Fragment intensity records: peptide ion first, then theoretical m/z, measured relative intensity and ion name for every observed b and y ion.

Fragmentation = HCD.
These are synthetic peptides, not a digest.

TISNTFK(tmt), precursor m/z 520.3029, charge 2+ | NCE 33
215.139 (rel. int. 48) [b2]
302.171 (rel. int. 9) [b3]
376.276 (rel. int. 78) [y1]
523.344 (rel. int. 81) [y2]
624.392 (rel. int. 40) [y3]
738.435 (rel. int. 25) [y4]
825.467 (rel. int. 100) [y5]

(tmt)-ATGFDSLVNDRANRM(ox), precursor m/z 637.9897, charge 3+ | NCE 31
166.053 (rel. int. 10) [y1]
301.207 (rel. int. 19) [b1]
332.171 (rel. int. 71) [y5(2+)]
402.255 (rel. int. 10) [b2]
459.276 (rel. int. 10) [b3]
507.234 (rel. int. 5) [y4]
596.299 (rel. int. 100) [y10(2+)]
606.345 (rel. int. 19) [b4]
703.367 (rel. int. 5) [b11(2+)]
721.372 (rel. int. 76) [b5]
795.907 (rel. int. 10) [b13(2+)]
806.381 (rel. int. 5) [y14(2+)]
808.404 (rel. int. 29) [b6]
921.488 (rel. int. 19) [b7]
1249.626 (rel. int. 10) [b10]

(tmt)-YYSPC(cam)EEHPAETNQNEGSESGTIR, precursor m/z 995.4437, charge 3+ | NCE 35
175.119 (rel. int. 34) [y1]
288.203 (rel. int. 4) [y2]
393.234 (rel. int. 26) [b1]
446.272 (rel. int. 6) [y4]
533.304 (rel. int. 24) [y5]
556.297 (rel. int. 31) [b2]
643.329 (rel. int. 65) [b3]
648.282 (rel. int. 28) [b8(2+)]
662.347 (rel. int. 6) [y6]
696.821 (rel. int. 7) [y13(2+)]
749.379 (rel. int. 6) [y7]
796.848 (rel. int. 9) [b11(2+)]
806.400 (rel. int. 33) [y8]
900.412 (rel. int. 16) [b5]
935.443 (rel. int. 17) [y9]
968.423 (rel. int. 4) [b14(2+)]
1025.444 (rel. int. 5) [b15(2+)]
1029.455 (rel. int. 50) [b6]
1049.486 (rel. int. 28) [y10]
1158.497 (rel. int. 100) [b7]
1177.544 (rel. int. 16) [y11]
1291.587 (rel. int. 23) [y12]
1295.556 (rel. int. 27) [b8]
1296.549 (rel. int. 13) [y23(2+)]
1392.635 (rel. int. 28) [y13]
1521.678 (rel. int. 20) [y14]
1592.689 (rel. int. 14) [b11]
1689.767 (rel. int. 61) [y16]

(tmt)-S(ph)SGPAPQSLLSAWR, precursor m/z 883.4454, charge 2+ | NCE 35
175.119 (rel. int. 78) [y1]
361.198 (rel. int. 20) [y2]
397.169 (rel. int. 49) [b1]
432.235 (rel. int. 18) [y3]
519.267 (rel. int. 44) [y4]
529.293 (rel. int. 14) [y9(2+)]
541.222 (rel. int. 25) [b3]
632.352 (rel. int. 17) [y5]
709.312 (rel. int. 62) [b5]
745.436 (rel. int. 14) [y6]
832.468 (rel. int. 28) [y7]
934.423 (rel. int. 11) [b7]
1057.579 (rel. int. 100) [y9]
1128.616 (rel. int. 11) [y10]
1225.669 (rel. int. 50) [y11]
1282.690 (rel. int. 45) [y12]
1369.722 (rel. int. 55) [y13]

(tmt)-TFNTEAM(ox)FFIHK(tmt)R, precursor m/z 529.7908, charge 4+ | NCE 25
175.119 (rel. int. 4) [y1]
331.218 (rel. int. 4) [b1]
335.222 (rel. int. 4) [y3(2+)]
391.764 (rel. int. 4) [y4(2+)]
408.569 (rel. int. 4) [y7(3+)]
432.248 (rel. int. 12) [y8(3+)]
465.298 (rel. int. 17) [y5(2+)]
478.286 (rel. int. 17) [b2]
538.832 (rel. int. 50) [y6(2+)]
592.329 (rel. int. 33) [b3]
612.350 (rel. int. 50) [y7(2+)]
647.868 (rel. int. 100) [y8(2+)]
693.377 (rel. int. 25) [b4]
712.390 (rel. int. 29) [y9(2+)]
762.913 (rel. int. 8) [y10(2+)]
822.419 (rel. int. 17) [b5]
893.457 (rel. int. 4) [b6]

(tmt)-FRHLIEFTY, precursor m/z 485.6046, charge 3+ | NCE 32
182.081 (rel. int. 37) [y1]
283.129 (rel. int. 6) [y2]
335.703 (rel. int. 4) [b3(2+)]
392.245 (rel. int. 12) [b4(2+)]
448.787 (rel. int. 13) [b5(2+)]
513.308 (rel. int. 100) [b6(2+)]
533.340 (rel. int. 3) [b2]
586.843 (rel. int. 49) [b7(2+)]
637.366 (rel. int. 14) [b8(2+)]
670.399 (rel. int. 1) [b3]
783.483 (rel. int. 3) [b4]
896.567 (rel. int. 1) [b5]
1025.609 (rel. int. 9) [b6]
1172.678 (rel. int. 1) [b7]

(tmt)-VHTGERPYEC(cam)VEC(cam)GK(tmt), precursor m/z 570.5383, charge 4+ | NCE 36
217.152 (rel. int. 2) [y2(2+)]
233.652 (rel. int. 5) [b2(2+)]
284.176 (rel. int. 4) [b3(2+)]
297.168 (rel. int. 14) [y3(2+)]
329.239 (rel. int. 15) [b1]
361.689 (rel. int. 1) [y4(2+)]
376.276 (rel. int. 27) [y1]
377.208 (rel. int. 1) [b5(2+)]
390.547 (rel. int. 1) [b8(3+)]
433.297 (rel. int. 100) [y2]
433.561 (rel. int. 12) [b9(3+)]
455.259 (rel. int. 7) [b6(2+)]
466.298 (rel. int. 11) [b2]
486.905 (rel. int. 12) [b10(3+)]
503.785 (rel. int. 2) [b7(2+)]
567.345 (rel. int. 2) [b3]
585.317 (rel. int. 7) [b8(2+)]
593.328 (rel. int. 99) [y3]
624.367 (rel. int. 5) [b4]
649.838 (rel. int. 73) [b9(2+)]
722.370 (rel. int. 47) [y4]
729.854 (rel. int. 72) [b10(2+)]
753.409 (rel. int. 3) [b5]
779.388 (rel. int. 23) [b11(2+)]
821.439 (rel. int. 3) [y5]
843.909 (rel. int. 23) [b12(2+)]
856.900 (rel. int. 2) [y12(2+)]
909.510 (rel. int. 1) [b6]

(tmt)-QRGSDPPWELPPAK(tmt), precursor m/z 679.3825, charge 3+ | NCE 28
272.686 (rel. int. 8) [y3(2+)]
321.213 (rel. int. 59) [y4(2+)]
376.276 (rel. int. 4) [y1]
377.755 (rel. int. 2) [y5(2+)]
387.209 (rel. int. 100) [b5(2+)]
435.735 (rel. int. 2) [b6(2+)]
447.313 (rel. int. 3) [y2]
484.262 (rel. int. 3) [b7(2+)]
544.366 (rel. int. 18) [y3]
577.301 (rel. int. 3) [b8(2+)]
632.369 (rel. int. 23) [y9(2+)]
641.418 (rel. int. 59) [y4]
641.823 (rel. int. 27) [b9(2+)]
658.383 (rel. int. 7) [b4]
698.365 (rel. int. 26) [b10(2+)]
746.891 (rel. int. 2) [b11(2+)]
754.502 (rel. int. 4) [y5]
773.410 (rel. int. 39) [b5]
883.545 (rel. int. 1) [y6]
1263.730 (rel. int. 5) [y9]
1282.638 (rel. int. 2) [b9]
1395.722 (rel. int. 2) [b10]

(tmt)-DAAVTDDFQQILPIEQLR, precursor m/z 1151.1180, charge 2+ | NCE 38
175.119 (rel. int. 27) [y1]
288.203 (rel. int. 6) [y2]
345.197 (rel. int. 68) [b1]
416.234 (rel. int. 52) [b2]
487.271 (rel. int. 100) [b3]
545.304 (rel. int. 9) [y4]
586.340 (rel. int. 52) [b4]
658.388 (rel. int. 2) [y5]
687.387 (rel. int. 11) [b5]
755.441 (rel. int. 50) [y6]
802.414 (rel. int. 27) [b6]
868.525 (rel. int. 19) [y7]
917.441 (rel. int. 38) [b7]
981.609 (rel. int. 8) [y8]
1064.510 (rel. int. 9) [b8]
1109.668 (rel. int. 6) [y9]
1192.568 (rel. int. 9) [b9]
1237.726 (rel. int. 5) [y10]
1320.627 (rel. int. 11) [b10]
1384.795 (rel. int. 20) [y11]
1433.711 (rel. int. 6) [b11]
1499.822 (rel. int. 11) [y12]
1546.795 (rel. int. 4) [b12]
1614.849 (rel. int. 3) [y13]
1715.896 (rel. int. 5) [y14]
1814.965 (rel. int. 1) [y15]
1957.039 (rel. int. 1) [y17]

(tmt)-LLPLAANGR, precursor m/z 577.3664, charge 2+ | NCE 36
175.119 (rel. int. 14) [y1]
232.140 (rel. int. 5) [y2]
343.254 (rel. int. 81) [b1]
346.183 (rel. int. 3) [y3]
349.701 (rel. int. 3) [y7(2+)]
417.220 (rel. int. 4) [y4]
456.338 (rel. int. 68) [b2]
488.258 (rel. int. 7) [y5]
553.391 (rel. int. 4) [b3]
601.342 (rel. int. 3) [y6]
666.475 (rel. int. 23) [b4]
698.394 (rel. int. 100) [y7]
737.512 (rel. int. 22) [b5]
808.549 (rel. int. 13) [b6]
811.478 (rel. int. 47) [y8]
922.592 (rel. int. 6) [b7]

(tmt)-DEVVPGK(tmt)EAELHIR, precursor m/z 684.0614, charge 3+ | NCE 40
175.119 (rel. int. 73) [y1]
288.203 (rel. int. 12) [y2]
345.197 (rel. int. 41) [b1]
425.262 (rel. int. 11) [y3]
474.240 (rel. int. 89) [b2]
538.346 (rel. int. 33) [y4]
573.308 (rel. int. 100) [b3]
592.358 (rel. int. 8) [b7(2+)]
612.867 (rel. int. 4) [y8(2+)]
641.377 (rel. int. 13) [y9(2+)]
656.879 (rel. int. 17) [b8(2+)]
667.389 (rel. int. 6) [y5]
672.377 (rel. int. 86) [b4]
689.904 (rel. int. 70) [y10(2+)]
692.398 (rel. int. 15) [b9(2+)]
738.426 (rel. int. 26) [y6]
739.438 (rel. int. 22) [y11(2+)]
756.919 (rel. int. 85) [b10(2+)]
769.429 (rel. int. 3) [b5]
788.972 (rel. int. 6) [y12(2+)]
813.461 (rel. int. 45) [b11(2+)]
853.494 (rel. int. 11) [y13(2+)]
867.468 (rel. int. 13) [y7]
881.991 (rel. int. 9) [b12(2+)]
938.533 (rel. int. 14) [b13(2+)]
1281.748 (rel. int. 7) [y9]
1378.800 (rel. int. 44) [y10]
1477.869 (rel. int. 4) [y11]